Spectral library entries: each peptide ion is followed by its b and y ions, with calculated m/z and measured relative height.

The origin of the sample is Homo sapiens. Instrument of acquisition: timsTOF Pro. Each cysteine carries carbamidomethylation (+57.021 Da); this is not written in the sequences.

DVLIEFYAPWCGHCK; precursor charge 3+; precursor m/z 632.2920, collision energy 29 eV
* 307.143 (20) = y(2)
* 328.187 (69) = b(3)
* 441.271 (26) = b(4)
* 472.697 (52) = y(7)(2+)
* 501.224 (21) = y(4)
* 508.215 (100) = y(8)(2+)
* 570.313 (51) = b(5)
* 589.747 (22) = y(9)(2+)
* 661.254 (25) = y(5)
* 663.281 (48) = y(10)(2+)
* 727.803 (66) = y(11)(2+)
* 784.345 (38) = y(12)(2+)
* 840.887 (88) = y(13)(2+)
* 847.334 (42) = y(6)
* 944.387 (23) = y(7)
* 1015.424 (20) = y(8)
* 1178.487 (14) = y(9)

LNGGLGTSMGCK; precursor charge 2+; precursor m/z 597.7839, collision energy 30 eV
* 228.134 (57) = b(2)
* 285.156 (84) = b(3)
* 307.143 (87) = y(2)
* 342.177 (67) = b(4)
* 364.165 (76) = y(3)
* 495.205 (90) = y(4)
* 582.237 (44) = y(5)
* 683.285 (44) = y(6)
* 740.307 (100) = y(7)
* 831.403 (35) = b(9)
* 853.391 (35) = y(8)
* 910.412 (8) = y(9)
* 967.434 (56) = y(10)
* 1081.476 (67) = y(11)

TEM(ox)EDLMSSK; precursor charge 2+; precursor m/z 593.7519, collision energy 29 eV
* 231.098 (40) = b(2)
* 234.145 (28) = y(2)
* 321.177 (46) = y(3)
* 378.133 (56) = b(3)
* 452.217 (55) = y(4)
* 507.176 (39) = b(4)
* 565.301 (54) = y(5)
* 622.203 (25) = b(5)
* 680.328 (34) = y(6)
* 735.287 (22) = b(6)
* 809.371 (100) = y(7)
* 953.359 (20) = b(8)
* 956.406 (94) = y(8)
* 1085.449 (22) = y(9)

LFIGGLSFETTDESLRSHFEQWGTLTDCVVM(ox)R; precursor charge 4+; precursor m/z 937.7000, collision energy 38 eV
* 261.160 (39) = b(2)
* 488.287 (27) = b(5)
* 505.244 (46) = y(8)(2+)
* 584.278 (28) = y(10)(2+)
* 680.322 (70) = y(5)
* 688.403 (29) = b(7)
* 795.349 (31) = y(6)
* 896.396 (34) = y(7)
* 991.448 (32) = y(16)(2+)
* 1009.481 (30) = y(8)
* 1069.531 (100) = b(19)(2+)
* 1110.528 (46) = y(9)
* 1126.041 (45) = y(18)(2+)
* 1167.550 (18) = y(10)
* 1169.557 (37) = y(19)(2+)
* 1353.629 (30) = y(11)

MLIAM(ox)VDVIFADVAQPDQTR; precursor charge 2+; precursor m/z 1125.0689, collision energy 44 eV
* 404.225 (68) = y(3)
* 576.288 (100) = b(5)
* 616.305 (43) = y(5)
* 675.357 (31) = b(6)
* 744.363 (60) = y(6)
* 790.384 (43) = b(7)
* 815.401 (24) = y(7)
* 889.452 (26) = b(8)
* 1002.536 (22) = b(9)
* 1029.496 (22) = y(9)
* 1247.601 (20) = y(11)

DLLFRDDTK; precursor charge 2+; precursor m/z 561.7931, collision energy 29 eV
* 229.118 (27) = b(2)
* 248.160 (79) = y(2)
* 342.202 (25) = b(3)
* 363.187 (21) = y(3)
* 478.214 (19) = y(4)
* 634.315 (15) = y(5)
* 645.372 (16) = b(5)
* 760.399 (39) = b(6)
* 781.384 (41) = y(6)
* 875.426 (100) = b(7)
* 894.468 (45) = y(7)
* 976.473 (39) = b(8)
* 1007.552 (7) = y(8)